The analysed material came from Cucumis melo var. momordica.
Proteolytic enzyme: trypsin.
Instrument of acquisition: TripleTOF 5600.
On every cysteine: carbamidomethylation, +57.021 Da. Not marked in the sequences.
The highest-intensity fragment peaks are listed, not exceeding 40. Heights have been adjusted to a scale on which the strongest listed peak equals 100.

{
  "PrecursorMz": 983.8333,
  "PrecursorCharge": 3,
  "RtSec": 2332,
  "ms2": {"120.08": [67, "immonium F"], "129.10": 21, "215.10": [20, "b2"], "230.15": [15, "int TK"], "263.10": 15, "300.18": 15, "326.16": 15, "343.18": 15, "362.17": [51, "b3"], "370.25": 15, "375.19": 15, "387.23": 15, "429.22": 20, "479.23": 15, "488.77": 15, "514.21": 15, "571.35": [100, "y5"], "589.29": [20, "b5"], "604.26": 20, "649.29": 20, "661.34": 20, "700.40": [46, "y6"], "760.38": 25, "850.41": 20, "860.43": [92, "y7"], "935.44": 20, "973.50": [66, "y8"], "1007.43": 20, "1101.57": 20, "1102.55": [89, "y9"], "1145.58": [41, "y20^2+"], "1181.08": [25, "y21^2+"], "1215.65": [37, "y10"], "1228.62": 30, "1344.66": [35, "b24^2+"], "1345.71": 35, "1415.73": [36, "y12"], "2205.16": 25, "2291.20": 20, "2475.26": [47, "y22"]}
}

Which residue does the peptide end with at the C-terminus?
The residue is arginine (R).

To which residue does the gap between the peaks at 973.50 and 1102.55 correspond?
The gap comes to 129.05. The residue that fits is glutamate (E), residue mass 129.04.

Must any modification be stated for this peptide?
The answer is no.

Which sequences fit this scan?
VDFLNASSETITKQAELEICEPIVSR
ID confidence: 0.99
Other possibilities: none

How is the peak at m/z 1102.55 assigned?
m/z 1102.55 is identified as y9, representing the last 9 residues (EICEPIVSR), charge 1+.

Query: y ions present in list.
y5, y6, y7, y8, y9, y10, y12, y20, y21 and y22.